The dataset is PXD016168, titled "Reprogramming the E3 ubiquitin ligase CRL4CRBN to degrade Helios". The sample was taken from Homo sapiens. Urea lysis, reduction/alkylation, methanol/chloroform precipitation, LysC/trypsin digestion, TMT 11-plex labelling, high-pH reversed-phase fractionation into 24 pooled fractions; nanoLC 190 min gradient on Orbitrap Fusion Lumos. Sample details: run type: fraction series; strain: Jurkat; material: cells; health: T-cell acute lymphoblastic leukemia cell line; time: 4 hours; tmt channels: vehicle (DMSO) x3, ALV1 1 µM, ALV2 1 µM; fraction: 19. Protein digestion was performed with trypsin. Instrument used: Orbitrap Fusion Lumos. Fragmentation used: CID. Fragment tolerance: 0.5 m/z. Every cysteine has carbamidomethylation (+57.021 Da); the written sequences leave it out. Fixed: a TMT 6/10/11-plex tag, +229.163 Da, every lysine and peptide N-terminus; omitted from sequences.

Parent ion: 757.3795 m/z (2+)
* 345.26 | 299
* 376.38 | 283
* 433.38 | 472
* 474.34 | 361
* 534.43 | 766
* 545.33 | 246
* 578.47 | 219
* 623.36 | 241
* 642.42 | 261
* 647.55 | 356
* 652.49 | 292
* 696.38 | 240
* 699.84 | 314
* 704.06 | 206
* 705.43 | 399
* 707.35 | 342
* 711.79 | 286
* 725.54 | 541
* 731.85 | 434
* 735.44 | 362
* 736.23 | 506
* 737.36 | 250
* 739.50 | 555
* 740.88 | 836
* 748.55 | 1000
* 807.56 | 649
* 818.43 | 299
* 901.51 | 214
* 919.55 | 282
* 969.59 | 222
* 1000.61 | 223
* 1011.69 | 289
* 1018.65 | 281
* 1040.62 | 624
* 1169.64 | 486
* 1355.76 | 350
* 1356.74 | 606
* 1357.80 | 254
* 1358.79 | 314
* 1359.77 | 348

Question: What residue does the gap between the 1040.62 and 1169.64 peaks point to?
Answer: The gap amounts to 129.02; the matching residue is glutamate (E) at residue mass 129.04.

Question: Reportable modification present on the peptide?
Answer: No modification to report.

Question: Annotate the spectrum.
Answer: 696.38 is y6, 969.59 is y8 +CL, 1040.62 is y9 +A, 1169.64 is y10 +E, 345.26 is b1 +D, 474.34 is b2 +E, 545.33 is b3 +A, 705.43 is b4 +C, 818.43 is b5 +L, 919.55 is b6 +T, 1018.65 is b7 +V, 578.47 is y5-NH3, 901.51 is b6-H2O, 1000.61 is b7-H2O, 748.55 is prec-H2O++

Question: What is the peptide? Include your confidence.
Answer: DEACLTVSFSR
Posterior probability: 99%

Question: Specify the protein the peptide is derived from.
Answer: Geranylgeranyl transferase type-2 subunit alpha (RABGGTA, Q92696), residues 253 to 263.

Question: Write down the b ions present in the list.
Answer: b1, b2, b3, b4, b5, b6 and b7.